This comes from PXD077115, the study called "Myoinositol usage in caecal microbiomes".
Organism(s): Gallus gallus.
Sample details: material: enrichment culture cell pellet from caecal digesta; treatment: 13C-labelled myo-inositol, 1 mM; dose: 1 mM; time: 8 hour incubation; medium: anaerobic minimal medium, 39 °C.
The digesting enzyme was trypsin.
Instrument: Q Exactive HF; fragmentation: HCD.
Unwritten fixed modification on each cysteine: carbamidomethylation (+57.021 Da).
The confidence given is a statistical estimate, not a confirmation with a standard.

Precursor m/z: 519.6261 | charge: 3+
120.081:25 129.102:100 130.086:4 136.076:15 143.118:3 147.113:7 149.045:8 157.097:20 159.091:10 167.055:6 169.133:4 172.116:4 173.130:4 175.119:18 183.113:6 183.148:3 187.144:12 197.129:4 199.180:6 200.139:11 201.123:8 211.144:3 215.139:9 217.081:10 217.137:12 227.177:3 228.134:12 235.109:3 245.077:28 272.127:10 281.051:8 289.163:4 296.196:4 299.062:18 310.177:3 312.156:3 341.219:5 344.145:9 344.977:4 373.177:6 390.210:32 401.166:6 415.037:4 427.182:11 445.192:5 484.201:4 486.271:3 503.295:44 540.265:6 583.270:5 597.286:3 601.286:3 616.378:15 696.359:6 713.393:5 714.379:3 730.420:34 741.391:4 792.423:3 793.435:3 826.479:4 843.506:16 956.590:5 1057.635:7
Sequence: GVDEVTIINILTNR (confident)
Modified residues: none
Formula: C67H117N19O23
Error: -0.3 ppm
Explained intensity: 71%
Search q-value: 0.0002
Protein: Annexin A2 (ANXA2, P17785)
Protein positions: 50-63
Taxon: Gallus gallus
Order not fixed by the main ion series: G1-V2
Fragment matches: {"129.102": "a2", "157.097": "b2", "173.130": "internal-VT-CO", "175.119": "y1", "183.113": "internal-VT-H2O", "187.144": "internal-TI-CO", "197.129": "internal-TI-H2O", "199.180": "internal-II-CO", "200.139": "internal-IN-CO", "201.123": "internal-VT", "215.139": "internal-TI", "217.081": "internal-DE-CO", "227.177": "internal-II", "228.134": "internal-IN", "245.077": "internal-DE", "272.127": "b3", "289.163": "y2", "341.219": "internal-IIN", "344.145": "internal-VDE", "390.210": "y3", "401.166": "b4", "445.192": "internal-DEVT", "486.271": "y4-NH3", "503.295": "y4", "583.270": "b6-H2O", "601.286": "b6", "616.378": "y5", "696.359": "b7-H2O", "713.393": "y6-NH3", "730.420": "y6", "826.479": "y7-NH3", "843.506": "y7", "956.590": "y8", "1057.635": "y9"}